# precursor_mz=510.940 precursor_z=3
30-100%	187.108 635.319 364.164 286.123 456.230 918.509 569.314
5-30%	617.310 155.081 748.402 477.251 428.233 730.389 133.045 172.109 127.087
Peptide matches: {"DVPGMIGLLGTIC[Carbamidomethyl]GK": "fairly confident, 90%"}
Modified residues: carbamidomethylation on C13
Monoisotopic mass: 1529.7946 Da
Intensity explained: 96%
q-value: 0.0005
Precursor neutral mass: 1529.798 Da
What each peak is: 127.09 -> internal-PG-CO, 133.05 -> immonium C(cam), 155.08 -> internal-PG, 187.11 -> a2, 286.12 -> internal-PGM, 364.16 -> y3, 456.23 -> internal-PGMIG, 477.25 -> y4, 569.31 -> internal-PGMIGL, 617.31 -> y6-H2O, 635.32 -> y6, 730.39 -> y7-H2O, 748.40 -> y7, 918.51 -> y9

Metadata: The analysed material came from Brucella abortus. Recorded for this sample: strain: 104-M; material: cells. Protein digestion was performed with trypsin. The spectra were recorded on Q Exactive.